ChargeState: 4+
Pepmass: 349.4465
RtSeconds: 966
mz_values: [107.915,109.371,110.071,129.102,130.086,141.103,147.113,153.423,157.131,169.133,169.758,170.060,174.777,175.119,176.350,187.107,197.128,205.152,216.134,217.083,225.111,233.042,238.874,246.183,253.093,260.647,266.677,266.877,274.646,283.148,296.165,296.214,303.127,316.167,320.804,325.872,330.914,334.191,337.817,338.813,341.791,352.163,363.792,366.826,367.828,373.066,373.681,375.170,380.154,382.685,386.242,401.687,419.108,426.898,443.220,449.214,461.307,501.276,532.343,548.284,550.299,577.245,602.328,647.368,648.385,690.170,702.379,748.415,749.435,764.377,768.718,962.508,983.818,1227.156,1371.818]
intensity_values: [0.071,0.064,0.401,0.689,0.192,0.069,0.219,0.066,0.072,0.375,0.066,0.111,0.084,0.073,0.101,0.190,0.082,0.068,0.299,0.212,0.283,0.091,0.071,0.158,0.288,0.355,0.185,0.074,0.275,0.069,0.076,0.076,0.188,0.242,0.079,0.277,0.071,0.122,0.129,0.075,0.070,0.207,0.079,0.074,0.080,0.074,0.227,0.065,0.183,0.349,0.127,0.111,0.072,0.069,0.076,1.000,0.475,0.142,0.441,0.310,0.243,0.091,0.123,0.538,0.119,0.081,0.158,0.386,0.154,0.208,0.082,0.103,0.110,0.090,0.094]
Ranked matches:
* VPVHDVTDASKVK, 99%
PTMs: none
Calculated mass: 1393.7565 Da
Mass error: +0.3 ppm
Explained intensity: 47%
Bond coverage: 10 of 12
Species: Homo sapiens
Observed mass: 1393.757 Da
Interpreted peaks:
immonium H 110.071
y1-H2O 129.102
y1-NH3 130.086
y1 147.113
a2 169.133
b2 197.128
y2 246.183
y5 2+ 266.677
b5 2+ 274.646
VHD internal 352.163
ASKV internal 386.242
PVHD internal 449.214
y4 461.307
y5 532.343
b5 548.284
y10 2+ 550.299
y6 647.368
y7 748.415
y9 962.508

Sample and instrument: The sample was obtained from Homo sapiens. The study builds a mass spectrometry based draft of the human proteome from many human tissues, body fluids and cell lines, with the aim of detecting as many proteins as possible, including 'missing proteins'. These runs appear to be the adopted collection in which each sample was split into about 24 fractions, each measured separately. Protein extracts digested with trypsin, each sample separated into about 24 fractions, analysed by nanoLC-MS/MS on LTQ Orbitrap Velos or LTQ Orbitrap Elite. The protease here was trypsin. Precursors were fragmented using HCD.